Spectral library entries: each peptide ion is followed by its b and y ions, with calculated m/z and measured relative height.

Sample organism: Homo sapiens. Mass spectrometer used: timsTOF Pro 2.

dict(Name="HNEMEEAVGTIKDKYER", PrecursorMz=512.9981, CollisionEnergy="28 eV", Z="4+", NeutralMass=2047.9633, moz=[381.152,419.725,467.225,476.267,512.192,526.790,555.301,595.320,604.835,640.354,641.235,710.347,770.277,838.442,841.315], h=[10000,7461,9253,10000,3582,1642,3879,4031,1642,6865,6865,10000,8208,6567,1493], annotation=["b(3)","y(6)²⁺","y(3)","y(7)²⁺","b(4)","y(8)²⁺","y(9)²⁺","y(4)","y(10)²⁺","y(11)²⁺","b(5)","y(5)","b(6)","y(6)","b(7)"])

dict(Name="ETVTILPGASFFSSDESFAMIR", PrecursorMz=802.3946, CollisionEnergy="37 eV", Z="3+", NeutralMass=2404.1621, moz=[419.243,544.298,637.349,853.424,874.901,1055.483,1116.594,1142.515,1263.662], h=[3333,3914,3767,3188,10000,4204,1740,3767,1449], annotation=["y(3)","b(5)","y(5)","y(7)","y(16)²⁺","y(9)","b(11)","y(10)","b(12)"])

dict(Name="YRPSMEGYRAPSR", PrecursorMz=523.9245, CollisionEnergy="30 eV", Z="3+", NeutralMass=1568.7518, moz=[175.119,320.172,359.204,403.717,430.241,504.257,533.759,570.766,577.275,606.285,625.801,635.297,654.811,698.327,749.405,764.340,806.427,821.361,984.424], h=[3318,2452,1058,5527,4614,2549,3174,1106,4375,481,10000,1827,481,625,2932,961,2356,1731,529], annotation=["y(1)","b(2)","y(3)","y(7)²⁺","y(4)","b(4)","y(9)²⁺","b(9)²⁺","y(10)²⁺","b(10)²⁺","y(11)²⁺","b(5)","b(11)²⁺","b(12)²⁺","y(6)","b(6)","y(7)","b(7)","b(8)"])

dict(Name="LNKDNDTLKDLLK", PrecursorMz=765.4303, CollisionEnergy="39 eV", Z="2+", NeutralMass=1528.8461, moz=[147.113,260.197,373.281,471.256,488.308,700.326,801.374,830.535,945.562,1059.604,1157.580,1174.631,1302.726,1383.748], h=[7144,2754,10000,6123,2754,4387,5918,2347,1327,4592,4185,5610,1122,5410], annotation=["y(1)","y(2)","y(3)","b(4)","y(4)","b(6)","b(7)","y(7)","y(8)","y(9)","b(10)","y(10)","y(11)","b(12)"])

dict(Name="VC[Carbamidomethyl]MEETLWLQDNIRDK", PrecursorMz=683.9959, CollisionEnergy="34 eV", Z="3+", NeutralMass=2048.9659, moz=[260.106,323.188,418.241,444.730,501.272,531.325,594.312,645.368,650.854,701.378,750.280,760.395,765.899,830.420,888.453,895.941,975.956,1001.537,1187.617,1300.701,1401.749], h=[6704,5176,1294,1412,2588,10000,5293,2588,7061,7998,2471,6353,2471,7764,2705,4119,4353,5059,6001,2471,1177], annotation=["b(2)","y(5)²⁺","y(3)","y(7)²⁺","y(8)²⁺","y(4)","y(9)²⁺","y(5)","y(10)²⁺","y(11)²⁺","b(6)","y(6)","y(12)²⁺","y(13)²⁺","y(7)","y(14)²⁺","y(15)²⁺","y(8)","y(9)","y(10)","y(11)"])

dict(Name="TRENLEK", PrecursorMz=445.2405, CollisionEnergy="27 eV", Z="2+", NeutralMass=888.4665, moz=[276.155,387.199,501.242,614.326,743.368,788.426], h=[10000,6753,7793,5063,7920,4675], annotation=["y(2)","b(3)","b(4)","b(5)","b(6)","y(6)"])

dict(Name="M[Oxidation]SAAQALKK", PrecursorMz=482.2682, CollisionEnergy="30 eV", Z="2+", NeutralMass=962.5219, moz=[235.075,275.208,306.112,377.149,388.292,459.329,576.245,587.388,658.425,729.462,816.494], h=[885,2035,4160,1151,4956,10000,1858,3186,5044,3186,4160], annotation=["b(2)","y(2)","b(3)","b(4)","y(3)","y(4)","b(6)","y(5)","y(6)","y(7)","y(8)"])

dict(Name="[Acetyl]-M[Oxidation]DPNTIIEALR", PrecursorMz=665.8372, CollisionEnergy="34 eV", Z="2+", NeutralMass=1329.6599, moz=[488.283,601.367,714.451,815.499,929.541,1026.594,1141.621], h=[3684,2280,10000,5264,3860,8247,1930], annotation=["y(4)","y(5)","y(6)","y(7)","y(8)","y(9)","y(10)"])

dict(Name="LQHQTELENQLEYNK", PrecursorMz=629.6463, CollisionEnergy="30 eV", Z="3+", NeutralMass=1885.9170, moz=[424.219,507.267,519.249,547.267,553.262,608.315,611.297,666.346,737.358,908.447,979.484,1037.490], h=[3809,3691,4880,8096,10000,7144,2856,9521,1190,5596,1310,4880], annotation=["y(3)","b(4)","y(8)²⁺","b(9)²⁺","y(4)","b(5)","b(10)²⁺","y(5)","b(6)","y(7)","b(8)","y(8)"])

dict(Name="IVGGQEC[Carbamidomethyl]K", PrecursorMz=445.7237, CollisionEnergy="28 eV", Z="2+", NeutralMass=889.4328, moz=[213.160,270.181,436.186,621.266,678.288,777.356], h=[1771,4487,2323,3977,10000,2284], annotation=["b(2)","b(3)","y(3)","y(5)","y(6)","y(7)"])

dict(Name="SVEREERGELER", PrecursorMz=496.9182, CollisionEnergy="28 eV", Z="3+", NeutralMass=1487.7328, moz=[380.209,443.723,444.730,472.251,509.252,536.755,593.297,657.818,730.337,1017.496], h=[6582,9238,10000,9365,7471,5947,9365,6836,2659,1266], annotation=["y(6)²⁺","b(7)²⁺","y(7)²⁺","b(4)","y(8)²⁺","b(9)²⁺","b(10)²⁺","b(11)²⁺","b(6)","y(8)"])

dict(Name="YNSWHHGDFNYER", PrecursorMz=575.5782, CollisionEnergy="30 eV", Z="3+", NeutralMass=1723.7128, moz=[304.162,519.225,587.755,688.284,724.311,728.336,781.332,843.363,900.385,1037.443,1174.502], h=[5171,8447,7759,6724,10000,4138,7588,2585,3965,6377,6553], annotation=["y(2)","y(8)²⁺","y(9)²⁺","b(5)","y(11)²⁺","y(5)","y(12)²⁺","y(6)","y(7)","y(8)","y(9)"])

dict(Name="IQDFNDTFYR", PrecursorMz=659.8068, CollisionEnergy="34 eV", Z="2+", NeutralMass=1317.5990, moz=[338.182,357.177,586.298,815.368,962.437,1077.464], h=[7598,3066,3467,2800,5601,10000], annotation=["y(2)","b(3)","y(4)","y(6)","y(7)","y(8)"])

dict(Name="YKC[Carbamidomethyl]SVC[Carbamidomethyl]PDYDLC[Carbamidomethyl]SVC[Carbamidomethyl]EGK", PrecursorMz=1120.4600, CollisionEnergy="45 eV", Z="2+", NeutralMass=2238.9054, moz=[333.177,452.196,493.208,539.228,592.276,638.297,679.308,798.327,952.423,1230.513,1288.497,1442.593,1602.623], h=[4800,2000,5601,5000,2000,8398,4800,2200,6001,10000,5801,8599,2000], annotation=["y(3)","b(3)","y(4)","b(4)","y(5)","b(5)","y(6)","b(6)","y(8)","y(10)","b(10)","y(12)","y(13)"])